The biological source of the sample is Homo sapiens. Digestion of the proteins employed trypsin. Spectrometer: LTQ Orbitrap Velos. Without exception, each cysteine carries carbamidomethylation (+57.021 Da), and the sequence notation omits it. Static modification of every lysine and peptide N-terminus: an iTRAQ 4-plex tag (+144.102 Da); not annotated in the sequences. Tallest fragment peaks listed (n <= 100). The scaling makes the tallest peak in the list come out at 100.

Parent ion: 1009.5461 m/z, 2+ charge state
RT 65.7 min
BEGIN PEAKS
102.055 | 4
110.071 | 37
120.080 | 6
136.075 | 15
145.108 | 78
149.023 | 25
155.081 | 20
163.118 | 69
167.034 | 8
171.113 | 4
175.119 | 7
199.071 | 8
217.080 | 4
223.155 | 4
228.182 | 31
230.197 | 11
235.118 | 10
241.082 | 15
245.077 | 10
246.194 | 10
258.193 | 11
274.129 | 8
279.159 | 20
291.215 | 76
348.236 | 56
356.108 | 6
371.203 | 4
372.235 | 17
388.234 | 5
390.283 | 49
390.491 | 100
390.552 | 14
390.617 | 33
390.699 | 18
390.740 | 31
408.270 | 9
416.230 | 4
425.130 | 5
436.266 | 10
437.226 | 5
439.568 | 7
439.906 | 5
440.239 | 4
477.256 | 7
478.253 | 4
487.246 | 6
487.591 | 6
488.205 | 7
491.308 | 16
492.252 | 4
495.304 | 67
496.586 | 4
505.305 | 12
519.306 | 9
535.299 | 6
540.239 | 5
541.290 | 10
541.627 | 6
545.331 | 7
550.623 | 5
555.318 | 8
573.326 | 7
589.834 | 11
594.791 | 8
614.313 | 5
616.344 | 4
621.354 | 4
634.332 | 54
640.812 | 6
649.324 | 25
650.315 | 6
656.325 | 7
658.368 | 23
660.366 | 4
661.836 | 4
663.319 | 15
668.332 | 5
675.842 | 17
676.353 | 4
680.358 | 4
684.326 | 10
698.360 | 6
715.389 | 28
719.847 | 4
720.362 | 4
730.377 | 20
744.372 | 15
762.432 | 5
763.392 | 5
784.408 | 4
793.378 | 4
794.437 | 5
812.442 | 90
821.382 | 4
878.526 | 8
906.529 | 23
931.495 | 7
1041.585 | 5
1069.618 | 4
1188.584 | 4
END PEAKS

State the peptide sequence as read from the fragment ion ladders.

With a charge of 2+, the precursor at m/z 1009.5461 amounts to 2017.078 Da as a neutral molecule.

y ions, from the C-terminus, starting at water plus a proton (19.018):
y1 291.215: +272.197 = K(+144.10)
y2 348.236: +57.021 = G
y3 495.304: +147.068 = F
y4 658.368: +163.064 = Y
y5 715.389: +57.021 = G
y6 812.442: +97.053 = P
Between the last y ion and the whole peptide (MH+): 1205.64 = a gap, left open

b series, read from the N-terminus, beginning at a proton (1.007):
b1 258.193: +257.186 = L/I with the terminal +144.10
b2 372.235: +114.042 = N
b3 519.306: +147.071 = F
b4 634.332: +115.026 = D
b5 906.529: +272.197 = K(+144.10)

Joining the ladders at b 906.529 and y 812.442: 300.12 = a gap that may be H + Y, or N + W (this step gives no order)

So far the sequence reads LNFDK[300.12 Da]PGYFGK, with masses in place of the unread parts. Any L could be I.

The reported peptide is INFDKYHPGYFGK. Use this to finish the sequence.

Gap 300.12 -> YH (300.122)
Whole peptide: calculated 2017.079 Da, measured 2017.078.

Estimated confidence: very high, 99%
Peak annotations:
812.442,y6
145.108,cleaved tag
291.215,y1
495.304,y3
348.236,y2
634.332,b4
110.071,imm H
715.389,y5
906.529,b5
658.368,y4
372.235,b2
491.308,a3
136.075,imm Y
258.193,b1
230.197,a1
519.306,b3
573.326,internal-KYH
535.299,b6(2+)
120.080,imm F
698.360,y5-NH3